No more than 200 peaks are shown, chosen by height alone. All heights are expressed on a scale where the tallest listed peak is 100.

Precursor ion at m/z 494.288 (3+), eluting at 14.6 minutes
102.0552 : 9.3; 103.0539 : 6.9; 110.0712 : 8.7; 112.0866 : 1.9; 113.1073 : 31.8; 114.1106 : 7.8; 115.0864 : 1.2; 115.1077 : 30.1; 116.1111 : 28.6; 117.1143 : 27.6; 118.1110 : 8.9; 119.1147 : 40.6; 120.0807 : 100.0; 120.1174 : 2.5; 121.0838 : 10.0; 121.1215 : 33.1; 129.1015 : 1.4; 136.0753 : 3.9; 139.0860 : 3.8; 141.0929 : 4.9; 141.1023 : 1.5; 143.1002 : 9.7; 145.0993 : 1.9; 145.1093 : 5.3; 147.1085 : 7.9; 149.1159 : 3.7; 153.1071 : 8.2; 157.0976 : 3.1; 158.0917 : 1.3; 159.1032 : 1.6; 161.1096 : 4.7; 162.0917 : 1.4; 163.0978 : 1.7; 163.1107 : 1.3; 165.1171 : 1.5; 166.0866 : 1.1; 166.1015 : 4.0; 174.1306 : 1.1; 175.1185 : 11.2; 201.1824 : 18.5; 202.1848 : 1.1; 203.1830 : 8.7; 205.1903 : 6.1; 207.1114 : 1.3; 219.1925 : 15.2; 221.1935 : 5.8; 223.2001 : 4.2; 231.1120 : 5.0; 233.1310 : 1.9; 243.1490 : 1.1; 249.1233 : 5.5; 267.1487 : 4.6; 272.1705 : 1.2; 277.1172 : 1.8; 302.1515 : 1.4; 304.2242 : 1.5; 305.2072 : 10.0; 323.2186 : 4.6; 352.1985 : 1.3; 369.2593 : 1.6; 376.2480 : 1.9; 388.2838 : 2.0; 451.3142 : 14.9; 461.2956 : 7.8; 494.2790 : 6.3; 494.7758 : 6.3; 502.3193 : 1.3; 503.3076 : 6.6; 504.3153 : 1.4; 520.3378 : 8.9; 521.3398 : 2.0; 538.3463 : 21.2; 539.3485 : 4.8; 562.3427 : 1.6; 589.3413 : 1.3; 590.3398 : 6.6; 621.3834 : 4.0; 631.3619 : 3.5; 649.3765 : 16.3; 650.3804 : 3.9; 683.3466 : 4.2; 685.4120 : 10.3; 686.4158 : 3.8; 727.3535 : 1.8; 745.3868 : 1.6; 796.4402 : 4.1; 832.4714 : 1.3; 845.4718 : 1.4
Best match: SK(itraq8)EFFSK(itraq8) - 0.90
Modified residues: an iTRAQ 8-plex tag on K2 and an iTRAQ 8-plex tag on K7; Chemical formula: C55[13C]14H109N15[15N]2O18; Calculated mass: 1479.8547 Da; Bond coverage: 5 of 6; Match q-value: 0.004; Precursor neutral mass: 1479.842 Da
Ions assigned:
451.3142,y(1)
538.3463,y(2)
685.4120,y(3)
832.4714,y(4)
520.3378,b(2)
649.3765,b(3)
796.4402,b(4)
502.3193,b(2)-H2O
503.3076,b(2)-NH3
631.3619,b(3)-H2O
621.3834,a(3)
102.0552,Imm-E
305.2072,tag ion
113.1073,reporter ion
114.1106,reporter ion
115.1077,reporter ion
116.1111,reporter ion
117.1143,reporter ion
118.1110,reporter ion
119.1147,reporter ion
120.1174,reporter ion
121.1215,reporter ion
504.3153,b(2)-NH3 13C
521.3398,b(2) 13C
539.3485,y(2) 13C
650.3804,b(3) 13C
686.4158,y(3) 13C

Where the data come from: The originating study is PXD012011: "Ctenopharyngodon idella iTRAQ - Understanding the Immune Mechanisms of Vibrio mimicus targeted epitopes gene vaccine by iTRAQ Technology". Species: Ctenopharyngodon idella. Enzymatic digestion was performed using trypsin. Acquisition was done on Q Exactive.